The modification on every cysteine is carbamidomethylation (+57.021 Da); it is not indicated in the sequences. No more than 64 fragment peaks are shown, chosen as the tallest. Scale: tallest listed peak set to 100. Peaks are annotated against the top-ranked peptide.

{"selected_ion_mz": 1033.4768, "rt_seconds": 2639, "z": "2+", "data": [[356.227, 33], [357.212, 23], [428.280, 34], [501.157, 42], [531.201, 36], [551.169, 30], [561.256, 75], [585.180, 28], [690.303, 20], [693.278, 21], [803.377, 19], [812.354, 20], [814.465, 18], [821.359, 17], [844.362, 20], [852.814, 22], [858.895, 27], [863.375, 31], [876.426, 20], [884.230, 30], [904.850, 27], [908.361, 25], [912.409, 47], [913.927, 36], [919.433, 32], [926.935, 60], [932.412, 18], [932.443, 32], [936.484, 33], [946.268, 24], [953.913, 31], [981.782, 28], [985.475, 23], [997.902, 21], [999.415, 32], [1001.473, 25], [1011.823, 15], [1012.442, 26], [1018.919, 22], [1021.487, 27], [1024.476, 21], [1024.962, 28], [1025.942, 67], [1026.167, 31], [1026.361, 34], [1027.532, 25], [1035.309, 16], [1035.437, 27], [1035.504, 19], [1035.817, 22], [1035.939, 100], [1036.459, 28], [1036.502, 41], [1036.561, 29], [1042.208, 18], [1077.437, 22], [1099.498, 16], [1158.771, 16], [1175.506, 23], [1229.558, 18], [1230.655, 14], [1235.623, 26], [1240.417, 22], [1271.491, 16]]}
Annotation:
y4	561.256
y5 +E	690.303
y6 +L	803.377
y7 +E	932.443
b9	908.361
prec-CH4SO^2	1001.473
prec-H2O^2	1024.476
prec-NH3^2	1024.962
Best hit: SQTM[Oxidation]SSAQALLELEEQER (90%)
Modified residues: oxidation on M4; Residues whose order the peaks leave open: S1-A9, E15-R18

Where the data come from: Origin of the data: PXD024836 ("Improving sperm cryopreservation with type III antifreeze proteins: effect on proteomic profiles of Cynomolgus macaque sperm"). Sample details: organism: Macaca fascicularis; material: sperm. Proteins were proteolysed with trypsin. The instrument was timsTOF Pro.